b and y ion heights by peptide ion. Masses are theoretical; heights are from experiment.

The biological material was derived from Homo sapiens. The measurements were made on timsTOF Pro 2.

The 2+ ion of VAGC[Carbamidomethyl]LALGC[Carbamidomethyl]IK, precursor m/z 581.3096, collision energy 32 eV
1062.543 | 100 <y10>
991.506 | 98 <y9>
934.485 | 39 <y8>
902.422 | 32 <b9>
774.454 | 43 <y7>
661.370 | 90 <y6>
590.333 | 88 <y5>
572.286 | 52 <b6>
477.249 | 57 <y4>
388.165 | 85 <b4>
260.197 | 39 <y2>

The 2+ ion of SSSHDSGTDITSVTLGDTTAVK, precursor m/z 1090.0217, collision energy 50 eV
1091.594 | 67 <y11>
905.494 | 63 <y9>
874.317 | 42 <b9>
759.290 | 67 <b8>
691.362 | 64 <y7>
601.221 | 37 <b6>
514.189 | 100 <b5>

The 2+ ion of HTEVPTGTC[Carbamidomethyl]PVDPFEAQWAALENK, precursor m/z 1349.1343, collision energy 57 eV
1518.722 | 24 <y13>
1294.573 | 57 <b12>
983.425 | 33 <b9>
831.436 | 31 <y7>
722.347 | 45 <b7>
645.357 | 100 <y6>
574.320 | 53 <y5>
564.278 | 15 <b5>
467.225 | 23 <b4>
390.198 | 53 <y3>
368.156 | 33 <b3>

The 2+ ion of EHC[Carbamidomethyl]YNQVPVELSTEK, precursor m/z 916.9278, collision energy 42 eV
1243.653 | 34 <y11>
931.373 | 100 <b7>
902.483 | 56 <y8>
704.246 | 92 <b5>
590.203 | 54 <b4>

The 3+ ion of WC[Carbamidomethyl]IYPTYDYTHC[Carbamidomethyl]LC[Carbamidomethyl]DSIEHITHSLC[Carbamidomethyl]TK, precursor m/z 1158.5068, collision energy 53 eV
1507.660 | 28 <y24 2+>
1425.715 | 35 <y12>
1262.519 | 9 <b9>
1258.011 | 42 <b19 2+>
1188.032 | 58 <y19 2+>
1106.501 | 30 <y18 2+>
1055.977 | 66 <y17 2+>
987.448 | 42 <y16 2+>
959.498 | 64 <y8>
907.432 | 48 <y15 2+>
846.414 | 40 <y7>
821.365 | 13 <b6>
745.366 | 54 <y6>
720.317 | 26 <b5>
713.361 | 43 <y12 2+>
623.265 | 43 <b4>
608.307 | 12 <y5>
548.782 | 79 <y9 2+>
521.275 | 15 <y4>
460.201 | 65 <b3>
347.117 | 100 <b2>

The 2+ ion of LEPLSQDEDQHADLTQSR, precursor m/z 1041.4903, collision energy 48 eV
1027.458 | 58 <b9>
927.464 | 100 <y8>
719.368 | 60 <y6>
604.341 | 67 <y5>
390.210 | 50 <y3>

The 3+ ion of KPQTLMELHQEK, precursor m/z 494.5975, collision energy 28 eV
1128.572 | 20 <y9>
1027.524 | 23 <y8>
941.512 | 26 <b8>
914.440 | 50 <y7>
828.428 | 18 <b7>
783.400 | 41 <y6>
699.386 | 54 <b6>
677.345 | 84 <y11 2+>
668.340 | 25 <b11 2+>
654.357 | 18 <y5>
628.819 | 39 <y10 2+>
568.345 | 100 <b5>
541.273 | 31 <y4>
457.724 | 31 <y7 2+>
455.261 | 34 <b4>
404.214 | 22 <y3>
392.203 | 23 <y6 2+>
354.214 | 13 <b3>

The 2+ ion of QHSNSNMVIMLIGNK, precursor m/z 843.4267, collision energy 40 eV
1420.729 | 40 <y13>
1219.654 | 7 <y11>
1142.508 | 51 <b10>
1011.468 | 36 <b9>
898.384 | 40 <b8>
887.538 | 64 <y8>
799.315 | 53 <b7>
788.470 | 46 <y7>
675.386 | 19 <y6>
668.275 | 32 <b6>
554.232 | 62 <b5>
544.345 | 41 <y5>
467.200 | 57 <b4>
431.261 | 92 <y4>
318.177 | 61 <y3>
266.125 | 83 <b2>
261.156 | 100 <y2>

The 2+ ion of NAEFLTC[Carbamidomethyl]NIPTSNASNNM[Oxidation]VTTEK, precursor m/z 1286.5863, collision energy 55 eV
1509.685 | 12 <y14>
1261.588 | 45 <b11>
1063.488 | 29 <b9>
952.440 | 61 <y8>
838.398 | 13 <y7>
836.361 | 100 <b7>
676.330 | 54 <b6>
577.319 | 71 <y5>
575.282 | 100 <b5>

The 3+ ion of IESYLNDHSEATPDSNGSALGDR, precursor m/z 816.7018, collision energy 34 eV
1360.602 | 21 <b12>
1259.554 | 22 <b11>
1168.007 | 55 <y22 2+>
1103.486 | 42 <y21 2+>
1088.497 | 11 <y11>
978.438 | 64 <y19 2+>
830.360 | 92 <b15 2+>
675.342 | 50 <y7>
630.281 | 46 <b11 2+>
618.321 | 76 <y6>
595.276 | 64 <y12 2+>
544.752 | 100 <y11 2+>
531.289 | 50 <y5>
330.166 | 71 <b3>

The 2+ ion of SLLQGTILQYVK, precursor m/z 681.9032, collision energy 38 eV
1162.683 | 37 <y10>
1049.599 | 29 <y9>
921.540 | 100 <y8>
864.519 | 24 <y7>
763.471 | 44 <y6>
713.419 | 50 <b7>
650.387 | 64 <y5>
600.335 | 55 <b6>
537.303 | 70 <y4>
442.266 | 35 <b4>
409.245 | 87 <y3>
201.123 | 43 <b2>

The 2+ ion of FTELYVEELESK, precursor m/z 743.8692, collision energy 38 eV
1238.615 | 76 <y10>
1109.573 | 56 <y9>
996.488 | 70 <y8>
882.424 | 34 <b7>
833.425 | 100 <y7>
734.357 | 90 <y6>
605.314 | 65 <y5>
491.250 | 84 <b4>
476.271 | 76 <y4>

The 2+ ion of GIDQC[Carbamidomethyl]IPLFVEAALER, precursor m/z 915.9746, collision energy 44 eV
1660.836 | 5 <y14>
1417.751 | 7 <y12>
1257.720 | 20 <y11>
1144.636 | 100 <y10>
1143.587 | 11 <b10>
1047.583 | 16 <y9>
1044.518 | 8 <b9>
934.499 | 11 <y8>
897.450 | 7 <b8>
787.431 | 54 <y7>
784.366 | 9 <b7>
688.362 | 22 <y6>
687.313 | 54 <b6>
574.229 | 44 <b5>
559.320 | 10 <y5>
488.283 | 11 <y4>
417.246 | 19 <y3>
414.198 | 24 <b4>
304.162 | 13 <y2>
286.140 | 10 <b3>